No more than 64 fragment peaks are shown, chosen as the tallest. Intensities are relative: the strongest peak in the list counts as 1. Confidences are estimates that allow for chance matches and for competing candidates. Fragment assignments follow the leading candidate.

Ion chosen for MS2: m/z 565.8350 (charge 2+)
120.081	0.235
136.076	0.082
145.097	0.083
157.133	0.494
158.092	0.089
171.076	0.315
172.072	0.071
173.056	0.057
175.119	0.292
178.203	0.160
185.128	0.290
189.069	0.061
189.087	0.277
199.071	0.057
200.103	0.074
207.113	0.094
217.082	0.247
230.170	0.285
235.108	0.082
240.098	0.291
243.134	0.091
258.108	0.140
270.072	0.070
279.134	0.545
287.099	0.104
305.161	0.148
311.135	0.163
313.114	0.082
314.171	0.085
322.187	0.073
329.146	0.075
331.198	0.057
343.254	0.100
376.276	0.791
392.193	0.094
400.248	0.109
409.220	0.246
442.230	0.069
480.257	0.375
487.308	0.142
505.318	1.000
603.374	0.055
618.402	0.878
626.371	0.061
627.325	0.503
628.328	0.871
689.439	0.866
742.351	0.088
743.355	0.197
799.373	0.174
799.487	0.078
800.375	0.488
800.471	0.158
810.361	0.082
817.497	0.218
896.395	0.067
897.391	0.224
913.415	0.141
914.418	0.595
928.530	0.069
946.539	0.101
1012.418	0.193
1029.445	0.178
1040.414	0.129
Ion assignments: y1 376.276; y2 505.318; y3 618.402; y4 689.439; y5 817.497; y6 946.539; b2 185.128; b3 314.171; b4 442.230; y2-H2O 487.308; y5-H2O 799.487; y5-NH3 800.471; y5-H2O 2+ 400.248; y6-H2O 928.530; a2 157.133; internal EQA-H2O 311.135; internal EQA 329.146; cleaved tag 230.170
Best hit: ALEQALEK(+229.16) (prob. 0.99)
Chemical formula: C47[13C]4H88N11[15N]O16; Calculated mass: 1129.6546 Da; Precursor mass error: +0.8 ppm; Explained intensity: 40%; Bonds covered: 6 of 7; Organism: Mus musculus; Neutral mass: 1129.655 Da; Stretches of unproven order: A1-L2

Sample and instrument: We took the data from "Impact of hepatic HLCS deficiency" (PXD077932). The sample material stems from Mus musculus. Experimental condition: run type: fraction series; material: liver; genotype: Hlcs floxed; time: 24 h fasted; tmt mix: eGFP-injected control and iCre-injected Hlcs liver knockout; fraction: 23. The protein sample was treated with trypsin for digestion. For these measurements the instrument was Orbitrap Fusion Lumos and fragmentation was done by HCD.